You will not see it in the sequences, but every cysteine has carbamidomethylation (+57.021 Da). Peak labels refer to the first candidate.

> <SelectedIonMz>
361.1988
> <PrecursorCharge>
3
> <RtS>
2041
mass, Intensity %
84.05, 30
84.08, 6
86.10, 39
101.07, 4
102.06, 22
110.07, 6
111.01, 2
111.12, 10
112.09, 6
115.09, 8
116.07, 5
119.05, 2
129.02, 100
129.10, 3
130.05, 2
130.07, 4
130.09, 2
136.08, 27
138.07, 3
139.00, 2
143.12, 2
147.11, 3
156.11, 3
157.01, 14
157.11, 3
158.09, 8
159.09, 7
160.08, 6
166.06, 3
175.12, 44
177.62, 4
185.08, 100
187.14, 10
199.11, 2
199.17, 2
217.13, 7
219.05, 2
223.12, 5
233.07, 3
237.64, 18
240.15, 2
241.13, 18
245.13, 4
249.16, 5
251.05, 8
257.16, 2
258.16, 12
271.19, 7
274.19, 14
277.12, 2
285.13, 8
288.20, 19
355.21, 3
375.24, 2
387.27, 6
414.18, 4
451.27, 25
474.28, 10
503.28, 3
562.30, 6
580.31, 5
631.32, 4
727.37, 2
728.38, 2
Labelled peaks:
175.12,y1
288.20,y2
451.27,y3
580.31,y4
727.37,y5
258.16,b2
355.21,b3
631.32,b5
157.11,y1-H2O
158.09,y1-NH3
562.30,y4-H2O
240.15,b2-H2O
241.13,b2-NH3
84.05,imm. E-H2O
86.10,imm. L/I
102.06,imm. E
112.09,imm. R-NH3
136.08,imm. Y
Top hit: TRPFEYLR (very strong, 99%)
Formula: C50H76N14O13 | Theoretical neutral mass: 1080.5716 Da | Error: +2.7 ppm | Cleavages seen: 6 of 7 | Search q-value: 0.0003 | Protein match: CCR4-NOT transcription complex subunit 9 (Cnot9, Q9JKY0) | Protein positions: 129-136 | Organism: Mus musculus | Observed mass: 1080.575 Da

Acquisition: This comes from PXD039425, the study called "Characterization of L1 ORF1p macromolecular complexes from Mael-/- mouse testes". The material is from Mus musculus. The sample: strain: C57BL/6; material: testis extract; genotype: Mael knockout; time: 3 months of age; treatment: anti-ORF1p immunoprecipitation; rnase treatment: none. Proteins were cut into peptides with trypsin. Instrument: Q Exactive (fragmentation by HCD).